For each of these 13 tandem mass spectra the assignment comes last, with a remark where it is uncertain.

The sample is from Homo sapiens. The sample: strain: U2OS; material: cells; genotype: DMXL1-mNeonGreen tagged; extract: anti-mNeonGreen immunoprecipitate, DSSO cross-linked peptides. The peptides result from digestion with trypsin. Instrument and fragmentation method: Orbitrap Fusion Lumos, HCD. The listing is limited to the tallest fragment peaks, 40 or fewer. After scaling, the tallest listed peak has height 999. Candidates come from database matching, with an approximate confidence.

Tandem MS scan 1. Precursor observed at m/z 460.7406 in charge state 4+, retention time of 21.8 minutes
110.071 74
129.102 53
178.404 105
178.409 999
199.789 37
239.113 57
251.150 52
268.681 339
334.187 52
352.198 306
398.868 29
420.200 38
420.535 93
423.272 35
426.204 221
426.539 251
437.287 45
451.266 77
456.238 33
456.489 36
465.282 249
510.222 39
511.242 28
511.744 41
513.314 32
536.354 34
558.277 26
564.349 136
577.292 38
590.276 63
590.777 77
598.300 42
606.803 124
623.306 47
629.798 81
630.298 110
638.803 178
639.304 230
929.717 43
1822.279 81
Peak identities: y4 (510.22) | y5 +L (623.31) | y8++ +FNH (511.24) | y10++ +GT (590.28) | y11++ +P (638.80) | y11+++ (426.20) | b3 +ITH (352.20) | b4 +L (465.28) | b5 +V (564.35) | y1-H2O (129.10) | y10-CH4SO++ (558.28) | y11-CH4SO++ (606.80) | y11-H2O++ (629.80) | b3-H2O (334.19) | a4 (437.29) | a5 (536.35) | prec-H2O++++ (456.24) | prec-NH3++++ (456.49) | int. THLV (451.27) | imm H (110.07) | y11+++ M+1 (426.54) | y10++ M+1 (590.78) | y11-H2O++ M+1 (630.30) | y11++ M+1 (639.30)
Proposed sequence: ITHLVPGTFNHLESM[Oxidation]K (90%)

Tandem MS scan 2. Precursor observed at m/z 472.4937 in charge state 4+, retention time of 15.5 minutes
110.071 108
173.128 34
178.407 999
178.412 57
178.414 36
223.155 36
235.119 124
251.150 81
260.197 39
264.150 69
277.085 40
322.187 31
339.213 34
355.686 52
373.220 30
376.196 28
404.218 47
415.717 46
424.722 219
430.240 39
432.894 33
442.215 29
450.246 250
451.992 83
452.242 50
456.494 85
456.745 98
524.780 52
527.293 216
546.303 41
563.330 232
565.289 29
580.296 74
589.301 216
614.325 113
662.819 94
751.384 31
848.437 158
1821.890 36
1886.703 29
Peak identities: y3 +PTR (373.22) | y4 +G (430.24) | y5 +P (527.29) | y5++ (264.15) | y6 +S (614.33) | y7 +H (751.38) | y7++ (376.20) | y8 +P (848.44) | y8++ (424.72) | y10++ +SI (524.78) | y11++ +E (589.30) | y12++ +M[Oxidation] (662.82) | y12+++ (442.22) | b2 +HL (251.15) | b3 +A (322.19) | b4 +Q (450.25) | b5 +L (563.33) | b6++ +M[Oxidation] (355.69) | y8-H2O++ (415.72) | y11-H2O++ (580.30) | b5-NH3 (546.30) | a2 (223.16) | prec-CH4SO++++ (456.49) | int. PH (235.12) | int. M[Oxidation]E (277.09) | imm H (110.07) | prec-CH4SO++++ M+1 (456.75)
Proposed sequence: HLAQLM[Oxidation]ESIPHSPGPTR (99%)

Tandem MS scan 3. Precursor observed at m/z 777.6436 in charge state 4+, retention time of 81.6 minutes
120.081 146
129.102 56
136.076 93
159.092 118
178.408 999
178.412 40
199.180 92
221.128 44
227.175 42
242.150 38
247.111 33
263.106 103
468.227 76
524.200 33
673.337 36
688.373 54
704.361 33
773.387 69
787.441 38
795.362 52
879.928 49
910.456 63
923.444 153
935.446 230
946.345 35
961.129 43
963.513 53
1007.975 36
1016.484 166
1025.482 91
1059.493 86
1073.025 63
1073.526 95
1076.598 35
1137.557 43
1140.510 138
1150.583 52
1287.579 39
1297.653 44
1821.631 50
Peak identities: y9 (1059.49) | y15++ (879.93) | y16++ +S (923.44) | y17++ +W (1016.48) | y18++ +L (1073.03) | y25+++ (961.13) | b2 +LL (227.18) | b9 (963.51) | b10 +L (1076.60) | y1-H2O (129.10) | y17-NH3++ (1007.98) | b7-H2O (704.36) | a2 (199.18) | prec-NH3++++ (773.39) | imm Y (136.08) | imm W (159.09) | y18++ M+1 (1073.53)
Proposed sequence: LLTGSSYLQLWSNTNLEKPTEDENLNK (60%); alternatively another sequence or form (40%)

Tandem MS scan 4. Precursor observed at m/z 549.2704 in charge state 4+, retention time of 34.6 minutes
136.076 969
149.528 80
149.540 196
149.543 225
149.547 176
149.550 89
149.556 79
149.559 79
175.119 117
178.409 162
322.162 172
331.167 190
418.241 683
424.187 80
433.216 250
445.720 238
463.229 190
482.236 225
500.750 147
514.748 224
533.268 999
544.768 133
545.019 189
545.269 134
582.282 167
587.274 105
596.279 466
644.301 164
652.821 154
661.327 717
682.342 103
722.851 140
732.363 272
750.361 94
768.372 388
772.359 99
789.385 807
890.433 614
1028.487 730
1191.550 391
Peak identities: y1 +R (175.12) | y4 +GSV (418.24) | y5 +D (533.27) | y6 +Q (661.33) | y6++ (331.17) | y7 +A (732.36) | y8 +G (789.39) | y9 +T (890.43) | y9++ (445.72) | b7 (768.37) | b8++ +P (433.22) | b9 +Y (1028.49) | b9++ (514.75) | b10 +Y (1191.55) | b10++ (596.28) | b11++ +L (652.82) | y6-NH3 (644.30) | y6-H2O++ (322.16) | y8-NH3 (772.36) | b7-H2O (750.36) | b10-H2O++ (587.27) | b13-H2O++ (722.85) | prec-H2O++++ (544.77) | prec-NH3++++ (545.02) | int. PYY (424.19) | imm Y (136.08) | prec-NH3++++ M+1 (545.27)
Proposed sequence: MTSHPTLPYYLTGAQDGSVR (99%)

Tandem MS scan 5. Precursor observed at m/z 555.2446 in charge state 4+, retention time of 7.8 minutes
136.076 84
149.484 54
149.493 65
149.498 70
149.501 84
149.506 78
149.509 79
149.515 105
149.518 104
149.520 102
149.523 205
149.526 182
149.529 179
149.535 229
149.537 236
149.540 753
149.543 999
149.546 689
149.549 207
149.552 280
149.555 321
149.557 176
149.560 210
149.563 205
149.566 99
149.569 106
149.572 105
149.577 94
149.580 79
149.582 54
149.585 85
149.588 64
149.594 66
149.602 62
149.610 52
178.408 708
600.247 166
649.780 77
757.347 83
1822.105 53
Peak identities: y11++ (600.25) | y12++ +V (649.78) | b6 (757.35) | imm Y (136.08)
Proposed sequence: DRVEQEYVASAM[Oxidation]HGDSHDR (60%); alternatively another sequence or form (40%)

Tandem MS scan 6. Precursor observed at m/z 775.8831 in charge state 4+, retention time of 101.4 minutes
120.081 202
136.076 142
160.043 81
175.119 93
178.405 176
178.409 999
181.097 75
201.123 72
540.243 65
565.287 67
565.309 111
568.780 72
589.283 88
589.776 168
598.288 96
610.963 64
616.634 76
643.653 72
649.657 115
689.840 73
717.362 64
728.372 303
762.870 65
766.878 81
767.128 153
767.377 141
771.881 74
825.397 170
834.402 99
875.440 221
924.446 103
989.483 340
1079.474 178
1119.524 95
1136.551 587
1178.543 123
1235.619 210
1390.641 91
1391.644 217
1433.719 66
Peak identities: y1 +R (175.12) | y4 +NYL (565.31) | y5 +Y (728.37) | y6 +F (875.44) | y7 +N (989.48) | y8 +F (1136.55) | y8++ (568.78) | y9 +V (1235.62) | y11 +PT (1433.72) | y11++ (717.36) | b10++ (598.29) | b15++ (834.40) | y8-NH3 (1119.52) | b9-NH3 (1079.47) | b9-NH3++ (540.24) | b10-NH3 (1178.54) | b10-H2O++ (589.28) | b10-NH3++ (589.78) | b15-H2O++ (825.40) | b17-H2O++ (924.45) | int. LS (201.12) | imm F (120.08) | imm Y (136.08)
Proposed sequence: QPIRENDDQVLSASNPTVFNFYNYLR (90%)

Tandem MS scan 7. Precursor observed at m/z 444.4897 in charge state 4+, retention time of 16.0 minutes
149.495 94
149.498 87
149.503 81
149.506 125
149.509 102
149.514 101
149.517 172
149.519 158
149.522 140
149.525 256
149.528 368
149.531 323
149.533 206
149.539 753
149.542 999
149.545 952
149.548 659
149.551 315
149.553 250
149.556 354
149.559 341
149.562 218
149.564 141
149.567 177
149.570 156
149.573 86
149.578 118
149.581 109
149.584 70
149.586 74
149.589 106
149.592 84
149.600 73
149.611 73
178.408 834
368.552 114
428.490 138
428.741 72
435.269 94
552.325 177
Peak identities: y8++ (435.27) | y10++ +PH (552.33) | y10+++ (368.55) | prec-CH4SO++++ (428.49) | prec-CH4SO++++ M+1 (428.74)
Proposed sequence: M[Oxidation]PGGALEPHAGLRPLSR (55%); alternatively another sequence or form (45%)

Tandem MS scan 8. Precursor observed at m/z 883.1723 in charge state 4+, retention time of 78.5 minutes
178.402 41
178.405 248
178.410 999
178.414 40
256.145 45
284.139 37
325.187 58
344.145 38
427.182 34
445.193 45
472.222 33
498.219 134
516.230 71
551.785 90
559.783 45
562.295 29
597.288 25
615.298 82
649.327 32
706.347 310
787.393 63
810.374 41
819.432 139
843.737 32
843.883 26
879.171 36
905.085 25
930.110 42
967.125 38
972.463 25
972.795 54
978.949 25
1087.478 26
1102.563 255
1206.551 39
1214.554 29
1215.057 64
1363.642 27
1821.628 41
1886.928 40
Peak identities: y5 (562.30) | y6 +S (649.33) | y7 +G (706.35) | y8 +L (819.43) | y10 +PW (1102.56) | y10++ (551.79) | y14++ (787.39) | y27+++ (972.46) | b3 +DDL (344.15) | b4 +T (445.19) | b5 +A (516.23) | b6 +V (615.30) | b13 (1363.64) | b19++ (978.95) | b23++ (1214.55) | b4-H2O (427.18) | b5-H2O (498.22) | b6-H2O (597.29) | int. PW-CO (256.15) | int. PW (284.14) | int. PIN (325.19) | int. PINM[Oxidation] (472.22) | y27+++ M+1 (972.80) | b23++ M+1 (1215.06)
Proposed sequence: DDLTAVQGTTPYTHSNPGTPINM[Oxidation]PWLGSTQTGR (90%)

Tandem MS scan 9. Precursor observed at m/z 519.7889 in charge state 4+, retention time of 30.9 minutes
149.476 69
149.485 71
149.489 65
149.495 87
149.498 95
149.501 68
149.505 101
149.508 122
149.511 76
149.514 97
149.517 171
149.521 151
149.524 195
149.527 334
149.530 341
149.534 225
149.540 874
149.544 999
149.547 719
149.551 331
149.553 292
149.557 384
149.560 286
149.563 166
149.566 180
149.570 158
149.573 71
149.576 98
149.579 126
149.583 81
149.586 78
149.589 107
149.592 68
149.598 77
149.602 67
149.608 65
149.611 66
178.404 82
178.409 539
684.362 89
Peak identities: y13++ (684.36)
Proposed sequence: LPVAGLSAPAPSHAGLPVHER (60%); alternatively another sequence or form (40%)

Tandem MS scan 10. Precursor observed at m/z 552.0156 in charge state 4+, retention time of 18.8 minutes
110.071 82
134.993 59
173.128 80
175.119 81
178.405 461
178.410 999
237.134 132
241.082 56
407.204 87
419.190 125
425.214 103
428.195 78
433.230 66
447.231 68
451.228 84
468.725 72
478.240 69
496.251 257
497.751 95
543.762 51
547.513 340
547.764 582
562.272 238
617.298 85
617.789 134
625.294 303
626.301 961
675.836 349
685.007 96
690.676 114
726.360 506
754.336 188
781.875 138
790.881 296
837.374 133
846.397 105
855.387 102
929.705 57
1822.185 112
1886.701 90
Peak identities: y1 +R (175.12) | y6++ (433.23) | y7++ +E (497.75) | y8++ +E (562.27) | y9++ +Q (626.30) | y10++ +V (675.84) | y11++ +T (726.36) | y12++ +E (790.88) | b2 +HV (237.13) | b4 +ST (425.21) | b5 +A (496.25) | b6 +E (625.29) | b7 +E (754.34) | b8 +T (855.39) | b8++ (428.20) | y9-H2O++ (617.30) | y9-NH3++ (617.79) | y12-H2O++ (781.88) | y13-H2O++ (846.40) | b4-H2O (407.20) | b5-H2O (478.24) | b8-H2O (837.37) | b8-H2O++ (419.19) | b9-H2O++ (468.73) | prec-H2O++++ (547.51) | prec-NH3++++ (547.76) | imm H (110.07)
Proposed sequence: HVSTAEETVQEEEREIYR (99%)

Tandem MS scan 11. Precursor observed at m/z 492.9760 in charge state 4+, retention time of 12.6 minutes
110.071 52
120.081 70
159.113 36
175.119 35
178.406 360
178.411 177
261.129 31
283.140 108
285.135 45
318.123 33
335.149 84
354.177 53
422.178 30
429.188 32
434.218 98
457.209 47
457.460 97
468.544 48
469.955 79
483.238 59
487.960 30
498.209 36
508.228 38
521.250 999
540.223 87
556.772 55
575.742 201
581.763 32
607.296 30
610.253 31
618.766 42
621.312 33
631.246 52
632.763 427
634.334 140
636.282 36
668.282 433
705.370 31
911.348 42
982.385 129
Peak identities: y1 +R (175.12) | y2 +C[Carbamidomethyl] (335.15) | y3 +V (434.22) | y4 +S (521.25) | y4++ (261.13) | y5 +I (634.33) | y6 +A (705.37) | b7 (911.35) | b8 +A (982.39) | b9++ +P (540.22) | b10++ +A (575.74) | b11++ +N (632.76) | b11+++ (422.18) | b12++ +A (668.28) | y2-NH3 (318.12) | int. PAN (283.14) | int. APAN (354.18) | imm H (110.07)
Proposed sequence: TM[Oxidation]HC[Carbamidomethyl]HLDAPANAISVC[Carbamidomethyl]R (98%)

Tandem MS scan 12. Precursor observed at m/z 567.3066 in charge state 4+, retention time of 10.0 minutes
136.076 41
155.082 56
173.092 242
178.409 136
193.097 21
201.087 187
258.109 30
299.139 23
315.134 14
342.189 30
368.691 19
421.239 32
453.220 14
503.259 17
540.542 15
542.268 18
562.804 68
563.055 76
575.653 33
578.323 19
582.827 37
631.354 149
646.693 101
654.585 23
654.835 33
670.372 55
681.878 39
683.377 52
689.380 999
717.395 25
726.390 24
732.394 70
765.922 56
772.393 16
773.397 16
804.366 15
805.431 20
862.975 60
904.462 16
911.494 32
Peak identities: y7 (717.40) | y9 +PP (911.49) | y11++ +PR (582.83) | y12++ +P (631.35) | y12+++ (421.24) | y13++ +T (681.88) | y15++ +PA (765.92) | y17++ +PP (862.98) | y17+++ (575.65) | y19+++ +GR (646.69) | y20+++ +A (670.37) | y21+++ +G (689.38) | y22+++ +E (732.39) | b2 +AE (201.09) | b3 +G (258.11) | b6 +AGR (542.27) | b8++ +PP (368.69) | b10 +PA (904.46) | b11++ +T (503.26) | a2 (173.09) | prec-H2O++++ (562.80) | prec-NH3++++ (563.06) | int. GAGR (342.19)
Proposed sequence: AEGAGRPPPATPPRPPPSTSAVR (99%)

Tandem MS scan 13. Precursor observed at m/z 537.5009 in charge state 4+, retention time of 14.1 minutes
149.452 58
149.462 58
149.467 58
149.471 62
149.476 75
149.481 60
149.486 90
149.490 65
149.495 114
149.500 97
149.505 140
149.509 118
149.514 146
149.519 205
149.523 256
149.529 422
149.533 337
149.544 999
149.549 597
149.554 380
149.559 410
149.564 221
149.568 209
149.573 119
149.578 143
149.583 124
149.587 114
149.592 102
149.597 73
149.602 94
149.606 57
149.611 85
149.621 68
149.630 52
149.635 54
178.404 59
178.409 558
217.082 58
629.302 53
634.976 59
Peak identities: y16+++ (634.98) | a2 (217.08)
Proposed sequence: DEQDVLLVHHPDM[Oxidation]PENSR (60%); alternatively another sequence or form (40%)